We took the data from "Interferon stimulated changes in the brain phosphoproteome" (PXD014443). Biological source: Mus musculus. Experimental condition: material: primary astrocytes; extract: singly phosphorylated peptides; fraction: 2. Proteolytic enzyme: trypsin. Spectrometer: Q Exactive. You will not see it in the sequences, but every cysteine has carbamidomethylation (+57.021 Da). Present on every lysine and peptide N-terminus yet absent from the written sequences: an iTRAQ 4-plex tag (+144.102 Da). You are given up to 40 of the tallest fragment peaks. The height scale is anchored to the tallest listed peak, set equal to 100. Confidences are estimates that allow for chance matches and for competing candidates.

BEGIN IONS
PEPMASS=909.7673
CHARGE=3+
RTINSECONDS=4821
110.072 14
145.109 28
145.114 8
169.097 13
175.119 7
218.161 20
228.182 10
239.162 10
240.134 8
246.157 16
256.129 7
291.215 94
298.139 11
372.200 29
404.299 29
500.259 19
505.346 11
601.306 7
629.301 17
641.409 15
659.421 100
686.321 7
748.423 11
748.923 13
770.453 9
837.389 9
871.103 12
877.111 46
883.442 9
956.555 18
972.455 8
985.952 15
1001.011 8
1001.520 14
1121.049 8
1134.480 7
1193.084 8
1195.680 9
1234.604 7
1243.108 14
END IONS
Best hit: TGS[Phospho]QEGTSMEGSRPAAPAEPGTLK, probability 0.98
Calculated monoisotopic mass: 2726.2826 Da
Error: -0.9 ppm
Matched intensity: 84%
Bond coverage: 9 of 23
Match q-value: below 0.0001
From protein: Protein HID1 (Hid1, Q8R1F6)
Species: Mus musculus
Order not shown by the fragments: G2-E5, G6-E10, G11-R13, P14-A16, P17-E19, P20-G21
Fragment annotation:
y5	659.421
y1	291.215
p-98^3+	877.111
b3-98	372.200
y2	404.299
tag ion	145.109
a1	218.161
b4-98	500.259
y8	956.555
b5-98	629.301
b1	246.157
y5-18	641.409
b19-98^2+	985.952
y19^2+ isotope	1001.520
int PA	169.097
y14^2+ isotope	748.923
int PAE	298.139
y14^2+	748.423
y3	505.346
y11	1195.680
b16-98^2+	837.389
y6-18	770.453
y21-17^2+	1121.049
y19^2+	1001.011
int PAA	240.134
b10-98	1134.480
b6-98	686.321
int PGT	256.129